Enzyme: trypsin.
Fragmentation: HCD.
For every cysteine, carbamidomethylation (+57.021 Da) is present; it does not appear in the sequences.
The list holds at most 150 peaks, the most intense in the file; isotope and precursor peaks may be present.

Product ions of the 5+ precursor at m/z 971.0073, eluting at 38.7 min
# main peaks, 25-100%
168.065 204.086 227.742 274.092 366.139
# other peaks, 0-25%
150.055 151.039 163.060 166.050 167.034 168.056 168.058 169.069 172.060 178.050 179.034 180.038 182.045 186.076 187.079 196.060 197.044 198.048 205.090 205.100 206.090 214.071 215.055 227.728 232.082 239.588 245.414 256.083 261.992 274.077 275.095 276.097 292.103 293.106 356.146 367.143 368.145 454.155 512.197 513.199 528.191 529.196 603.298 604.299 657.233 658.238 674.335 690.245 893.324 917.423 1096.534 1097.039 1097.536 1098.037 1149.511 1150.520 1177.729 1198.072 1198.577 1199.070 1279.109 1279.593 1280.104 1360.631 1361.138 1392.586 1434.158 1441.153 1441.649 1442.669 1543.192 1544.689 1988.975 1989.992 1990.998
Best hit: AVISLLNETMNEAPEETK plus an N-glycan near 2862 Da; its composition is open, probability 0.90
Matched peaks:
168.065  HexNAc-2H2O
169.069  HexNAc-2H2O 13C
186.076  HexNAc-H2O
187.079  HexNAc-H2O 13C
204.086  HexNAc
205.090  HexNAc 13C
274.092  NeuAc-H2O
275.095  NeuAc-H2O 13C
276.097  NeuAc-H2O 13C2
292.103  NeuAc
293.106  NeuAc 13C
356.146  internal PEE
366.139  HexHexNAc
367.143  HexHexNAc 13C
368.145  HexHexNAc 13C2
512.197  HexHexNAcFuc
513.199  HexHexNAcFuc 13C
528.191  Hex2HexNAc
529.196  Hex2HexNAc 13C
603.298  y5
604.299  y5 13C
657.233  HexHexNAcNeuAc
658.238  HexHexNAcNeuAc 13C
674.335  y6
917.423  y8
1096.534  Y1++
1097.039  Y1++ 13C
1097.536  Y1++ 13C2
1098.037  Y1++ 13C3
1149.511  y10
1150.520  y10 13C
1198.072  Y2++
1198.577  Y2++ 13C
1199.070  Y2++ 13C2
1279.109  Y3++
1392.586  y12
1441.153  Y5++
1441.649  Y5++ 13C
1988.975  Y0
1989.992  Y0 13C
1990.998  Y0 13C2